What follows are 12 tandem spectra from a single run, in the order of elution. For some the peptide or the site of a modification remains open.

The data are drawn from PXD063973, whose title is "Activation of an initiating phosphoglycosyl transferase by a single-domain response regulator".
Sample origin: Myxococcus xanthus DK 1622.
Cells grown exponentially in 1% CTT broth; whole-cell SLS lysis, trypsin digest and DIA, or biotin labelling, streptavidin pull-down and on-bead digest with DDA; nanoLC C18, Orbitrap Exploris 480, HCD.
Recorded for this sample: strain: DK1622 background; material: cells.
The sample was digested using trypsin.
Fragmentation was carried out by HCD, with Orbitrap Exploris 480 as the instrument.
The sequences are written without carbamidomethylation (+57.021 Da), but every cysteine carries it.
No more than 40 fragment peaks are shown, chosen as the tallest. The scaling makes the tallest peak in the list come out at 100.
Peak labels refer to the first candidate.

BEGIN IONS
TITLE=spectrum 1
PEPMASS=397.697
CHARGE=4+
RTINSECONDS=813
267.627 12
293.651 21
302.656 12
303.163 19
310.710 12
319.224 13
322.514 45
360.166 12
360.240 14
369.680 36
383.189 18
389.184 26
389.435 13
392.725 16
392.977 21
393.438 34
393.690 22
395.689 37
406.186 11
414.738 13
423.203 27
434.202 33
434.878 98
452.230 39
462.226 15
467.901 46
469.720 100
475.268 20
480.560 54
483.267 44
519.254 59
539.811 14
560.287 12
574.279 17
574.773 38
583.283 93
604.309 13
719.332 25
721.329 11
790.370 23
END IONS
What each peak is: y5^2+ (369.680), y6^2+ (434.202), y7^2+ (469.720), y8^2+ (519.254), y9^2+ (583.283), y10^3+ (434.878), y11^3+ (467.901), y5-17 (721.329), y9-18^2+ (574.279), y9-17^2+ (574.773), b4-17^2+ (267.627), parent-17^4+ (393.438), parent-17^4+ iso1 (393.690)
Leading candidate: WVHQVAEYDRER
Estimated probability: 99%
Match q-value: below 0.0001
Precursor neutral mass: 1586.759 Da
Stretches of unproven order: Y8-R12

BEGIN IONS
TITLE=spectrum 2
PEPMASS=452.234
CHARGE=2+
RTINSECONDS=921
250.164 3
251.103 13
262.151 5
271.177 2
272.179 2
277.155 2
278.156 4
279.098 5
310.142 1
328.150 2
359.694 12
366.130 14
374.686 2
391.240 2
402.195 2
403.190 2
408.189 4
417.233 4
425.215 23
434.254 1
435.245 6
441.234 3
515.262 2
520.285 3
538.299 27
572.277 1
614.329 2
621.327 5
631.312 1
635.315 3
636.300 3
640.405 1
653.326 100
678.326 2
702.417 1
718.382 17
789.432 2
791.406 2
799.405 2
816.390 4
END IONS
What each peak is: y2 (278.156), y3 (391.240), y4 (520.285), y5 (621.327), y6 (718.382), y6^2+ (359.694), y7 (789.432)
Leading candidate: NAPTELMK
Estimated probability: 99%
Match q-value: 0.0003
Precursor neutral mass: 902.453 Da
Stretches of unproven order: M7-K8
Probable second peptide in the scan: SYDIYSR [z=2] - b2 (251.103), y2 (262.151), b3 (366.130), y3 (425.215), y4 (538.299), y5 (653.326), y6 (816.390)

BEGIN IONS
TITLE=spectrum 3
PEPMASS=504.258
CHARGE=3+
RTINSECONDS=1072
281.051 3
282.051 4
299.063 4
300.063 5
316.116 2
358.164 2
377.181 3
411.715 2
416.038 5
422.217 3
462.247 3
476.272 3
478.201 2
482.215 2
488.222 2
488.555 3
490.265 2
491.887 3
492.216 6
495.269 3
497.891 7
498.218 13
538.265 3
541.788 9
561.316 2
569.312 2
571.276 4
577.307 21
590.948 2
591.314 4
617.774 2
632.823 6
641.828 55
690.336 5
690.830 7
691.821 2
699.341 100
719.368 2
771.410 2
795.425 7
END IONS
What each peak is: y3 (462.247), y4 (561.316), y6 (795.425), y7^2+ (476.272), y8^2+ (541.788), y9^2+ (577.307), y10^2+ (641.828), y11^2+ (699.341), b3 (358.164), y10-18^2+ (632.823), y11-18^2+ (690.336), y11-17^2+ (690.830), int(DEA) (316.116)
Leading candidate: IDEAMRPHVTWR
Estimated probability: 99%
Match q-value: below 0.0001
Precursor neutral mass: 1509.752 Da
Stretches of unproven order: P7-H8, T10-R12

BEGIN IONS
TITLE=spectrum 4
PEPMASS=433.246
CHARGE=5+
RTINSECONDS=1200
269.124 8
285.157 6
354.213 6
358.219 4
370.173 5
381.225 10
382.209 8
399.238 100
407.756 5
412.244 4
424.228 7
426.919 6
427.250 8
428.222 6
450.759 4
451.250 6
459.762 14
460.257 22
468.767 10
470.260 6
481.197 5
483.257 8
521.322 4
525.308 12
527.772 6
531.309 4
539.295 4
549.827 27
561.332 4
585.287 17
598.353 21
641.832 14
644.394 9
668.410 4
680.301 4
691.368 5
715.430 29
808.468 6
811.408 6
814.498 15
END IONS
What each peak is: y4 (539.295), y7 (811.408), y8^2+ (470.260), y9^2+ (527.772), y10^2+ (585.287), y11^2+ (641.832), y11^3+ (428.222), y12^2+ (691.368), b6 (668.410)
Leading candidate: LKLQNALVIDDKGNTNLHR
Estimated probability: 90%
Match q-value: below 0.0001
Precursor neutral mass: 2161.194 Da
Stretches of unproven order: L1-A6, G13-T15, N16-R19
Probable second peptide in the scan: TPGNIVAIRPMK [z=3] - b4 (370.173), b5 (483.257), y4 (531.309), y5 (644.394), y6 (715.430), y7 (814.498)

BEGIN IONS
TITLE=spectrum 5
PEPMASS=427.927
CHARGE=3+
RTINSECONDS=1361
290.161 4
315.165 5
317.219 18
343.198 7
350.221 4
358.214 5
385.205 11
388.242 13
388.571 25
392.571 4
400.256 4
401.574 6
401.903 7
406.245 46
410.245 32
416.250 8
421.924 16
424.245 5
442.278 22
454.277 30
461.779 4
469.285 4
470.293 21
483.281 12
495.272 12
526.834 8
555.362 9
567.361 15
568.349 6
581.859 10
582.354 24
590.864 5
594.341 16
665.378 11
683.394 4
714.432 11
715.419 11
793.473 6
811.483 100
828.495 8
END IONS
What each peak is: y6 (715.419), y6^2+ (358.214), y7 (828.495), b4 (454.277), b5 (567.361), b8^2+ (469.285), y7-17 (811.483), y7-17^2+ (406.245), parent-18^3+ (421.924)
Leading candidate: LSRPLEQLVAR
Estimated probability: 65%
Precursor neutral mass: 1280.759 Da

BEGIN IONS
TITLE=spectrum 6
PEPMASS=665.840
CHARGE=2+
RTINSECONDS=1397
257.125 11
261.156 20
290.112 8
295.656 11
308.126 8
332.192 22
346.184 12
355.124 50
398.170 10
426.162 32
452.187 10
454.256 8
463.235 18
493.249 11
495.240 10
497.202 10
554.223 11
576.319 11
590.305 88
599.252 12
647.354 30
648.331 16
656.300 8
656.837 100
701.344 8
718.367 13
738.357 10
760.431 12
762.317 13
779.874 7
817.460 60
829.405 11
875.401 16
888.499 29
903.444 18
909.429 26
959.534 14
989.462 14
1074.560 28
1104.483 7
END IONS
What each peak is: y3 (261.156), y4 (332.192), y5 (463.235), y6 (576.319), y7 (647.354), y8 (760.431), y9 (817.460), y10 (888.499), y11 (959.534), y12 (1074.560), b2 (257.125), b3-17 (355.124), b4-17 (426.162), b5-17 (497.202), b6-17 (554.223), parent-18^2+ (656.837)
Leading candidate: QQDAAGLALMAGGK
Estimated probability: 99%
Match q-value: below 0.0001
Precursor neutral mass: 1329.665 Da
Stretches of unproven order: G12-K14

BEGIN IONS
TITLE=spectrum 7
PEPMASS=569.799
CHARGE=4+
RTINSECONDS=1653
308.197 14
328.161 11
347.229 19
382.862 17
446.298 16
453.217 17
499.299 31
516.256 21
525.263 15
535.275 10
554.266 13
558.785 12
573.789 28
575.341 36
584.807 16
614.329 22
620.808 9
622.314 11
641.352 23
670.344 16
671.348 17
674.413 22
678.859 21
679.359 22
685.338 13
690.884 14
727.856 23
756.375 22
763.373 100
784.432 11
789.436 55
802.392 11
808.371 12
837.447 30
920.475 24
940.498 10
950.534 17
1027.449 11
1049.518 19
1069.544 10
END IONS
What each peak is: y3 (347.229), y4 (446.298), y5 (575.341), y6 (674.413), y7 (789.436), y8 (920.475), b10 (1049.518), b10^2+ (525.263), b11^2+ (573.789), b11^3+ (382.862), b12^2+ (622.314), b13^2+ (678.859), b10-18^2+ (516.256), int(PPL) (308.197), int(PPLMD) (554.266), b13^2+ iso1 (679.359)
Leading candidate: AAVPSHYHVSPPLMDVEVSLK
Estimated probability: 90%
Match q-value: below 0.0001
Precursor neutral mass: 2275.167 Da
Stretches of unproven order: A1-S10, S19-K21

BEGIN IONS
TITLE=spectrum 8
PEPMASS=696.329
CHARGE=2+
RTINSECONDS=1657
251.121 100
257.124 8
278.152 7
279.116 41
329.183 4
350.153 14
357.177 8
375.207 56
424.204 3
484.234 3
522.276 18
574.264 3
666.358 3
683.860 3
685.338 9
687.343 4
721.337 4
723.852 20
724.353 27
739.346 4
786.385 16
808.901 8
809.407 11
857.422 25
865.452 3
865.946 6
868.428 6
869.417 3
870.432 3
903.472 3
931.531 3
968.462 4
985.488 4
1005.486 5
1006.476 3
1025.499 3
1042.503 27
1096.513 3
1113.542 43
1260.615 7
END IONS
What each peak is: y2 (278.152), y3 (375.207), y4 (522.276), y5 (685.338), y6 (786.385), y7 (857.422), y8 (985.488), y9 (1042.503), y10 (1113.542), y11 (1260.615), b2 (279.116), b3 (350.153), y8-17 (968.462), a2 (251.121), int(AGQ) (257.124)
Leading candidate: MFAGQATYFPMK
Estimated probability: 99%
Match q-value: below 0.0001
Precursor neutral mass: 1390.643 Da
Stretches of unproven order: M11-K12

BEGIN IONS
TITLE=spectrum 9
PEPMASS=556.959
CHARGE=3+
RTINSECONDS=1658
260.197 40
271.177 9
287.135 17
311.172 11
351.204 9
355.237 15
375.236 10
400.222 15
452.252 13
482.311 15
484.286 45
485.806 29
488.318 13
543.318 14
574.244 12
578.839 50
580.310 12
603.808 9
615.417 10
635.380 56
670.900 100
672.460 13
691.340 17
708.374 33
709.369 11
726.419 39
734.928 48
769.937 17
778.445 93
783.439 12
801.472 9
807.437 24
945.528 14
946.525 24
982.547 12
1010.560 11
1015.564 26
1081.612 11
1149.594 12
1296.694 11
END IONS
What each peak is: y3 (351.204), y4 (452.252), y5 (580.310), y6 (708.374), y7 (807.437), y11 (1149.594), y6-17 (691.340)
Leading candidate: GTVYVGADVVQQTFGK
Estimated probability: 90%
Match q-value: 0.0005
Precursor neutral mass: 1667.855 Da
Stretches of unproven order: G1-V5, G6-V9, F14-K16

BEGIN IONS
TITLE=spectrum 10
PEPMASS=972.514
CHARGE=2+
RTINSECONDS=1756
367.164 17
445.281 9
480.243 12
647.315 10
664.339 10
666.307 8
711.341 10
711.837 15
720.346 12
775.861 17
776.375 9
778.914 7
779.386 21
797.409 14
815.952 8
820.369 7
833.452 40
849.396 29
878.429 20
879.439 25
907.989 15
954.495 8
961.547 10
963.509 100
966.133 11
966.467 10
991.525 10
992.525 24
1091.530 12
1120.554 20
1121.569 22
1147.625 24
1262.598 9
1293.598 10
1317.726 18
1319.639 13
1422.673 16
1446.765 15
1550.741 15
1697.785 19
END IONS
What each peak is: y5 (445.281), y8 (833.452), y9 (961.547), y10 (1147.625), y12 (1317.726), y13 (1446.765), y15^2+ (815.952), y17^2+ (907.989), b8 (797.409), b4-18 (367.164), b5-18 (480.243), b7-18 (666.307), b8-18 (779.386), parent-18^2+ (963.509)
Leading candidate: EPSALEGLWKPYQGGALK
Estimated probability: 90%
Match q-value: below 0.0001
Precursor neutral mass: 1943.013 Da
Stretches of unproven order: P2-S3, A4-L5, G7-L8, P11-Q13, G14-K18

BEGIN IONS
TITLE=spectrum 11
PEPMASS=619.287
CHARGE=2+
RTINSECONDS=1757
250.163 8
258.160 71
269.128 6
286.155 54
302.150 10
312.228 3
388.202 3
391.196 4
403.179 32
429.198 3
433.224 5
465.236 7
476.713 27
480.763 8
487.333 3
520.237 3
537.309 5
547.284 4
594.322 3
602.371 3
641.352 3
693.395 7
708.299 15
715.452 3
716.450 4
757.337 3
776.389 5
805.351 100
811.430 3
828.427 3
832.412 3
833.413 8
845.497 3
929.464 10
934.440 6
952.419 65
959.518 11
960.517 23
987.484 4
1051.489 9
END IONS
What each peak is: y3 (391.196), y4 (520.237), y6 (708.299), y7 (805.351), y7^2+ (403.179), y8 (952.419), y8^2+ (476.713), y9 (1051.489), b2 (286.155), b3 (433.224), a2 (258.160), int(FPG) (302.150)
Leading candidate: WVFPGMESER
Estimated probability: 99%
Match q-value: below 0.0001
Precursor neutral mass: 1236.559 Da
Stretches of unproven order: G5-M6, S8-R10
Probable second peptide in the scan: VLVVDDVLATGGTAEATAR [z=3] - b3 (312.228), y5 (547.284), b6 (641.352), y8 (776.389), y9 (833.413)

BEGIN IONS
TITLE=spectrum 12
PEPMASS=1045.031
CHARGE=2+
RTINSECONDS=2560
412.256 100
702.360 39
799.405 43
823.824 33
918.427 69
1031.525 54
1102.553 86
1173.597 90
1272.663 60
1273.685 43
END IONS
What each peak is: y7 (702.360), y9 (918.427), y10 (1031.525), y11 (1102.553), y12 (1173.597), b13 (1272.663), b8-18 (799.405)
Leading candidate: ALAETMSLVAAITDAVGQDGR
Estimated probability: 90%
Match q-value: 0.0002
Precursor neutral mass: 2088.047 Da
Stretches of unproven order: A1-V9, A15-R21